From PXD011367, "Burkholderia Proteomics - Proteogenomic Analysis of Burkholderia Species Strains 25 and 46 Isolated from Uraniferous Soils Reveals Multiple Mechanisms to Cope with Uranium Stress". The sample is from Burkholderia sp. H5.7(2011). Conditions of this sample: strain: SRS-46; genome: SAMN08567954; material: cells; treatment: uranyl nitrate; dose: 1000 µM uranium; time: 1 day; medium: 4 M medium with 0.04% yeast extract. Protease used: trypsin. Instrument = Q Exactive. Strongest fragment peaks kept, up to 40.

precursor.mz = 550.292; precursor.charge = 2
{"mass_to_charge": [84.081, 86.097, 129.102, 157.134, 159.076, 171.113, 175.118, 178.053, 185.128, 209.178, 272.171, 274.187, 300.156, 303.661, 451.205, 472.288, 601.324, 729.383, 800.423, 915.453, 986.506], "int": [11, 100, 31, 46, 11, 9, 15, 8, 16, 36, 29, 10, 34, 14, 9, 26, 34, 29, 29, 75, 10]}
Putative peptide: LADAQETVPR
Probability correct: 0.99
Calculated mass: 1098.5669 Da | Backbone bonds with an ion: 8 of 9 | Order taken from the database: T7-V8
Peak identities: 86.10 is immonium L/I; 157.13 is a2; 175.12 is y1; 185.13 is b2; 272.17 is y2; 300.16 is b3; 472.29 is y4; 601.32 is y5; 729.38 is y6; 800.42 is y7; 915.45 is y8; 986.51 is y9